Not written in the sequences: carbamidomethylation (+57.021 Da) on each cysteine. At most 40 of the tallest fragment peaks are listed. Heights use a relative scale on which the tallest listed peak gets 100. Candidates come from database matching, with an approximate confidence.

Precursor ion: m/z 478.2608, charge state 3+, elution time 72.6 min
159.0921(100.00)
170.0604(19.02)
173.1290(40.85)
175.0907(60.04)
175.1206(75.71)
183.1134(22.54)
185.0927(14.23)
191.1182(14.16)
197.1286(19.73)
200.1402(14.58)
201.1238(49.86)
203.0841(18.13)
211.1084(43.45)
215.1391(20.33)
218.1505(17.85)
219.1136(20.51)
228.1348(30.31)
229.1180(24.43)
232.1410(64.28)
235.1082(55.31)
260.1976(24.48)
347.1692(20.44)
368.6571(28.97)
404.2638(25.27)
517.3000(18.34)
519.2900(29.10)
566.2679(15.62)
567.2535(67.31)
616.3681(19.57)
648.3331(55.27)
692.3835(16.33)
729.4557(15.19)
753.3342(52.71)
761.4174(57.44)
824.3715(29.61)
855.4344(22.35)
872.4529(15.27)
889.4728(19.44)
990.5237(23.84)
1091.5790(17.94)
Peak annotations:
* 175.12 = y1 +R
* 404.26 = y3 +TK
* 519.29 = y4 +D
* 648.33 = y5 +E
* 761.42 = y6 +L
* 889.47 = y7 +Q
* 990.52 = y8 +T
* 1091.58 = y9 +T
* 229.12 = b2 +(+42.01)-VS
* 872.45 = y7-17
* 211.11 = b2-18
* 201.12 = a2
Rank 1: (+42.01)-VSLTTQLEDTKR
Assignment confidence: 0.85
Alternatives: other [0.15]
Modified residues: acetylation on the N-terminus; Monoisotopic mass: 1431.7569 Da; Error: +2.5 ppm; Bonds covered: 9 of 11; Observed mass: 1431.761 Da; Residues the ladder does not order: V1-S2, T10-K11

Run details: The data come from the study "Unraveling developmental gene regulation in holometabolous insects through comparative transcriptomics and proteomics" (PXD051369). The material is from Bombyx mori. Protease for the digest: trypsin. Measured on Orbitrap Exploris 480 (HCD).